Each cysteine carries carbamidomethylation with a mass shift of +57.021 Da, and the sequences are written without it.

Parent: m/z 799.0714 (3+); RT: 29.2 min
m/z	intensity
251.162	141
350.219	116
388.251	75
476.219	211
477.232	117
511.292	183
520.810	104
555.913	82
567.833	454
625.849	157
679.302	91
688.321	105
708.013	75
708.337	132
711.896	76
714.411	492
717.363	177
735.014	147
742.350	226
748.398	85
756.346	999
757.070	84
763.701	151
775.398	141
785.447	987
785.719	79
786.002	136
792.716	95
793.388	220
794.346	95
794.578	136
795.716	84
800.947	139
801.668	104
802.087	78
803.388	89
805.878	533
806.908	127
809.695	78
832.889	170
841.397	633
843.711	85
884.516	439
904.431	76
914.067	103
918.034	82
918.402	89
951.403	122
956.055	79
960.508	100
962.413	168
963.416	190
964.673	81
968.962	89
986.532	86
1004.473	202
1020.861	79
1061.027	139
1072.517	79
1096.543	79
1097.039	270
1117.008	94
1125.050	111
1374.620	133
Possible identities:
- GRFDQIGENEDLHVAPSAALAGK	98%
PTMs: none; Precursor mass error: -0.2 ppm
What each peak is:
- y4, 388.251
- y8, 714.411
- y9 +A, 785.447
- y10 +V, 884.516
- y11(2+) +H, 511.292
- y12(2+) +L, 567.833
- b4, 476.219
- b6 +QI, 717.363
- b12, 1374.620
- b13(2+) +H, 756.346
- b14(2+) +V, 805.878
- b15(2+) +A, 841.397
- b18(2+) +PSA, 968.962
- b19(2+) +A, 1004.473
- b20(2+) +L, 1061.027
- b21(2+) +A, 1096.543
- b22(2+) +G, 1125.050
- b12-NH3(2+), 679.302
- b15-NH3(2+), 832.889
- precursor-NH3(3+), 793.388
- int. LHV, 350.219

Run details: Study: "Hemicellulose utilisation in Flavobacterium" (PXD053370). The sample was obtained from Flavobacterium sp. F52. Protein cleavage by trypsin. Data were collected on Orbitrap Fusion.